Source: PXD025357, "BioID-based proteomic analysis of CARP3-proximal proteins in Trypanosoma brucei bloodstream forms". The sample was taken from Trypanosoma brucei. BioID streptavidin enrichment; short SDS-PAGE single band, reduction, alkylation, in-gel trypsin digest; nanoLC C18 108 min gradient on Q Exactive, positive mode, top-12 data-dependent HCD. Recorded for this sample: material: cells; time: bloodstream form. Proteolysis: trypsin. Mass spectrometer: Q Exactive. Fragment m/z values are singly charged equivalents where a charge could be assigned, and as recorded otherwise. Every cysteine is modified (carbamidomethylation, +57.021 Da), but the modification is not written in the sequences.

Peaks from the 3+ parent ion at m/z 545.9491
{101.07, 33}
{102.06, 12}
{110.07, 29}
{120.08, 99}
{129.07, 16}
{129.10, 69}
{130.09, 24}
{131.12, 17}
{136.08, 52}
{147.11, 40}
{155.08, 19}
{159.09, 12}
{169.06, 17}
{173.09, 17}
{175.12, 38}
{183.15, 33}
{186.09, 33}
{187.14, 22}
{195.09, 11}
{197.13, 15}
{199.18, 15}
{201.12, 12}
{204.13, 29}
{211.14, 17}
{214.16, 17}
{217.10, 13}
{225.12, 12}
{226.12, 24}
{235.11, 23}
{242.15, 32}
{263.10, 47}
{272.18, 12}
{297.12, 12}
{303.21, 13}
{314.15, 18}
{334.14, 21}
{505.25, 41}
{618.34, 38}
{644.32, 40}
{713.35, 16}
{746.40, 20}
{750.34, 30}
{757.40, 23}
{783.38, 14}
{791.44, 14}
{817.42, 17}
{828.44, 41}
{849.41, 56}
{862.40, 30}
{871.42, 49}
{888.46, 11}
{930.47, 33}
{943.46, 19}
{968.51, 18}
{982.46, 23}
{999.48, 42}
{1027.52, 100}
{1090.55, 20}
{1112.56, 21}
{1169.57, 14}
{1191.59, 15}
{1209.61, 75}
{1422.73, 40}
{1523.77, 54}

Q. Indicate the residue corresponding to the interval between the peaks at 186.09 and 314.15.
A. Difference 128.06, in line with glutamine (Q) (residue mass 128.06).

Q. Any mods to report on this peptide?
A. No, none to report.

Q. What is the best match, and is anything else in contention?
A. GQQLPLQGTSWHQR, confident

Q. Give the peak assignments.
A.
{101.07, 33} imm Q
{102.06, 12} n/a
{110.07, 29} imm H
{120.08, 99} n/a
{129.07, 16} n/a
{129.10, 69} n/a
{130.09, 24} n/a
{131.12, 17} n/a
{136.08, 52} n/a
{147.11, 40} n/a
{155.08, 19} n/a
{159.09, 12} imm W
{169.06, 17} b(2)-17
{173.09, 17} n/a
{175.12, 38} y(1)
{183.15, 33} n/a
{186.09, 33} b(2)
{187.14, 22} n/a
{195.09, 11} n/a
{197.13, 15} n/a
{199.18, 15} n/a
{201.12, 12} n/a
{204.13, 29} n/a
{211.14, 17} n/a
{214.16, 17} n/a
{217.10, 13} n/a
{225.12, 12} n/a
{226.12, 24} n/a
{235.11, 23} n/a
{242.15, 32} n/a
{263.10, 47} n/a
{272.18, 12} n/a
{297.12, 12} b(3)-17
{303.21, 13} n/a
{314.15, 18} b(3)
{334.14, 21} n/a
{505.25, 41} n/a
{618.34, 38} n/a
{644.32, 40} n/a
{713.35, 16} y(5)
{746.40, 20} n/a
{750.34, 30} n/a
{757.40, 23} n/a
{783.38, 14} n/a
{791.44, 14} n/a
{817.42, 17} n/a
{828.44, 41} n/a
{849.41, 56} n/a
{862.40, 30} n/a
{871.42, 49} y(7)
{888.46, 11} n/a
{930.47, 33} n/a
{943.46, 19} n/a
{968.51, 18} n/a
{982.46, 23} y(8)-17
{999.48, 42} y(8)
{1027.52, 100} n/a
{1090.55, 20} n/a
{1112.56, 21} y(9)
{1169.57, 14} n/a
{1191.59, 15} n/a
{1209.61, 75} y(10)
{1422.73, 40} n/a
{1523.77, 54} n/a

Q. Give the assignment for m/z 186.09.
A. The m/z 186.09 peak is b(2), meaning the first 2 residues (GQ), charge 1+.